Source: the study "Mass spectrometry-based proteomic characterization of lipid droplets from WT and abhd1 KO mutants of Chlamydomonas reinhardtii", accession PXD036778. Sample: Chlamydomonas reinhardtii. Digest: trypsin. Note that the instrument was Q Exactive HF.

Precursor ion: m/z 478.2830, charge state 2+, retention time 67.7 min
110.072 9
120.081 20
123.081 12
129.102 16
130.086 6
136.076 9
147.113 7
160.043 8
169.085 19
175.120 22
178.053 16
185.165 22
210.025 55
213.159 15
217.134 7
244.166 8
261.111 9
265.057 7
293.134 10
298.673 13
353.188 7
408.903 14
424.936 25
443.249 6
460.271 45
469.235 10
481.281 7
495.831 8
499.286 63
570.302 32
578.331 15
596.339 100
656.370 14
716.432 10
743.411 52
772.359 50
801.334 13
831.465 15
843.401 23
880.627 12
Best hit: LVFPPGTPK (confidence 99%)
Modifications: none; Formula: C47H74N10O11; Precursor mass error: -2.5 ppm; Matched intensity: 42%; Species: Chlamydomonas reinhardtii; Precursor neutral mass: 954.551 Da; Order taken from the database: L1-V2, P5-T7
Fragment ions:
120.08  F immonium
129.10  y1-H2O
130.09  y1-NH3
147.11  y1
185.17  a2
213.16  b2
244.17  y2
298.67  y6²⁺
481.28  y5-H2O
499.29  y5
578.33  y6-H2O
596.34  y6
743.41  y7